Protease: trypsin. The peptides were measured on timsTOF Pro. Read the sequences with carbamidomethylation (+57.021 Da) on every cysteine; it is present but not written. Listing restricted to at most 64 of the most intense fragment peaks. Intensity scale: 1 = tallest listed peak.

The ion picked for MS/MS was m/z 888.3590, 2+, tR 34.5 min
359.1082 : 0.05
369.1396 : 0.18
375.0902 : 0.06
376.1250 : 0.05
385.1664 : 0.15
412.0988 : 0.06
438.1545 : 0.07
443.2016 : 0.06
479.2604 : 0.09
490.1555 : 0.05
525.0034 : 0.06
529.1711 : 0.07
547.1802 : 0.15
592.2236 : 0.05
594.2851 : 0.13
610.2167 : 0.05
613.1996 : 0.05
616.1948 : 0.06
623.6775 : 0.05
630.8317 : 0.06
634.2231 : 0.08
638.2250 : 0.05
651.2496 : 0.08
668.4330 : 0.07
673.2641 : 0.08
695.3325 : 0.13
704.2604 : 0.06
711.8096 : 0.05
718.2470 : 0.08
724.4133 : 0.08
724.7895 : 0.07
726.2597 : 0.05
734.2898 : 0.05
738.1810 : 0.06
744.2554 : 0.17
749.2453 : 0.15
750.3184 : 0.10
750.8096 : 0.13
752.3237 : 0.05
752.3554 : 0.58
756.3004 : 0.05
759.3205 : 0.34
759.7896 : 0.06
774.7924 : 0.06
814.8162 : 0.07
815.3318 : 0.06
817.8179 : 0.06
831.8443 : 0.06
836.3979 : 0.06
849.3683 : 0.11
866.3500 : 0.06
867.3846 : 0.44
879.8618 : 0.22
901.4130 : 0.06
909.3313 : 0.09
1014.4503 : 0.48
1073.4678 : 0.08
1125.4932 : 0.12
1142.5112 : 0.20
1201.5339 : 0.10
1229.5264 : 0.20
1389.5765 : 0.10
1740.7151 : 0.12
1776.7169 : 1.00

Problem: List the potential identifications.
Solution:
1. EEQCSQFDGTDFQGK [0.99]

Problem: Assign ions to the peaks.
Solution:
y7	752.36
y9	1014.45
y8	867.38
y13++	759.32
precursor-NH3++	879.86
y10	1142.51
y11	1229.53
b3-H2O	369.14
b6-H2O	744.26
b4	547.18
y6	695.33
y13-NH3++	750.81
y5	594.29
y10-NH3	1125.49
y8-H2O	849.37
y12	1389.58
y13-H2O++	750.32
y4	479.26
b7	909.33
b5	634.22
b4-H2O	529.17
y14-NH3++	815.33
b5-H2O	616.19
internal QCS	376.13

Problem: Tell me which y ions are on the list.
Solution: y4, y5, y6, y7, y8, y9, y10, y11, y12 and y13.

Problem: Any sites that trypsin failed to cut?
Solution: No site was missed.

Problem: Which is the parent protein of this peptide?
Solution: Papilin (paplna, A0A9Q9XBJ6, Cyprinus carpio), residues 83 to 97; number of other genes with the same peptide: 10.

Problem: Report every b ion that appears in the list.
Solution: b4, b5 and b7.